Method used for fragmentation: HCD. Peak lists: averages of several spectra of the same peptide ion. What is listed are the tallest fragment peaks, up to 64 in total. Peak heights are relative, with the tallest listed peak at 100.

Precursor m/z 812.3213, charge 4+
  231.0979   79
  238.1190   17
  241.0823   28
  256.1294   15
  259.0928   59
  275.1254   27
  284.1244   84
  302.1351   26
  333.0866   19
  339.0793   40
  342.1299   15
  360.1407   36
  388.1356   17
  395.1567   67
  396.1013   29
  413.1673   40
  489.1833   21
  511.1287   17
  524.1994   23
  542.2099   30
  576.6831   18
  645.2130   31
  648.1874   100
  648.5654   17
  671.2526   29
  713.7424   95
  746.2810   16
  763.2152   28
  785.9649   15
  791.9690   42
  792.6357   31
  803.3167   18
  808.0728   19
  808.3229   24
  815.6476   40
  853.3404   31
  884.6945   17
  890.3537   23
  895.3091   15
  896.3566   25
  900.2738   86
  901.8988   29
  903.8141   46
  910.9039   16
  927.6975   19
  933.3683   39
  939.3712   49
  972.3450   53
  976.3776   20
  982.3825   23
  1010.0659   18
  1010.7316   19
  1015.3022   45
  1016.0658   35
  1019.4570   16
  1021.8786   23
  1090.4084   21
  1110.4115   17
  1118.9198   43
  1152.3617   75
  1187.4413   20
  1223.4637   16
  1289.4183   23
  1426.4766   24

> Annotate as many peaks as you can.
ion	m/z
internal TE	231.0979
internal EE-H2O	241.0823
internal EE	259.0928
internal HH	275.1254
b3-H2O	284.1244
b3	302.1351
internal DGC(cam)	333.0866
y2	339.0793
internal TEE-H2O	342.1299
internal TEE	360.1407
internal EEE	388.1356
y3	396.1013
b4-H2O	413.1673
internal TEEE	489.1833
y4	511.1287
b5-H2O	542.2099
y9^2+	576.6831
y10^2+	645.2130
y5	648.1874
y16^3+	648.5654
b6-H2O	671.2526
y11^2+	713.7424
y19^3+	746.2810
y6	763.2152
y20^3+	791.9690
prec-NH3^4+	808.0728
prec-NH3^4+ iso1	808.3229
y21^3+	815.6476
y22^3+	853.3404
y23^3+	896.3566
y7	900.2738
b17-H2O^2+	901.8988
y15^2+	903.8141
b17^2+	910.9039
y24^3+	939.3712
y16^2+	972.3450
y25^3+	982.3825
y8	1015.3022
y26^3+	1016.0658
y17^2+	1021.8786
y18^2+	1090.4084
y19^2+	1118.9198
y9	1152.3617
y20^2+	1187.4413
y10	1289.4183
y11	1426.4766

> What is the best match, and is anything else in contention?
1. EATEEELAHGHVHGAHDHHHDHDHDGC(cam)C(cam) (firm, 99%)

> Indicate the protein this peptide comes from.
FKBP-type peptidyl-prolyl cis-trans isomerase SlyD (slyD, P0A9K9), residues 141 to 168.

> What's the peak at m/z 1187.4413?
That peak, m/z 1187.4413, is y20^2+: the last 20 residues (HGHVHGAHDHHHDHDHDGCC), charge 2+.

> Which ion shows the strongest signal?
m/z 648.1874 corresponds to y5, i.e. the last 5 residues (HDGCC), charge 1+.